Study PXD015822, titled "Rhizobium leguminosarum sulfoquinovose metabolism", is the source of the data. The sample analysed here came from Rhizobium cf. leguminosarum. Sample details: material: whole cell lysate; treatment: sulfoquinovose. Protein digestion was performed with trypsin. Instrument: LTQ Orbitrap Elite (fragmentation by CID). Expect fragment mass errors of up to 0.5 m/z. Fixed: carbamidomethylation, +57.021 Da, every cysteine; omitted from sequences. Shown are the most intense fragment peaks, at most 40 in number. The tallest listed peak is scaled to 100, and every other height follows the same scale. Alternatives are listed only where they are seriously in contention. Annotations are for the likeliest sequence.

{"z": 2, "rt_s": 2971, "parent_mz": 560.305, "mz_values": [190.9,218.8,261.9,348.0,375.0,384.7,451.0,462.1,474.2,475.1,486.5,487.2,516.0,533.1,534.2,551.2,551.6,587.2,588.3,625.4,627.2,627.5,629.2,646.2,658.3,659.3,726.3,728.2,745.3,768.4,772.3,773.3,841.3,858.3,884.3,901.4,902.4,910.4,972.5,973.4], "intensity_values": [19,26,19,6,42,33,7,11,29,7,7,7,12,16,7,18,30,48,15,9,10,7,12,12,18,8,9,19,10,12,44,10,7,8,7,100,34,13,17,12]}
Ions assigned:
- 261.9: y(2)
- 375.0: y(3)
- 474.2: y(4)
- 587.2: y(5)
- 658.3: y(6)
- 772.3: y(7)
- 901.4: y(8)
- 451.0: y(8)++
- 972.5: y(9)
- 486.5: y(9)++
- 348.0: b(3)
- 462.1: b(4)
- 533.1: b(5)
- 646.2: b(6)
- 745.3: b(7)
- 858.3: b(8)
- 973.4: b(9)
- 884.3: y(8)-NH3
- 516.0: b(5)-NH3
- 629.2: b(6)-NH3
- 728.2: b(7)-NH3
- 841.3: b(8)-NH3
- 190.9: a(2)
- 551.2: p-H2O++
- 475.1: y(4) 13C
- 534.2: b(5) 13C
- 588.3: y(5) 13C
- 659.3: y(6) 13C
- 773.3: y(7) 13C
- 902.4: y(8) 13C
Peptide: FAENALVIDK
ID confidence: 0.99
Modified residues: none
Cleavages seen: 9 of 9
Order not fixed by the main ion series: none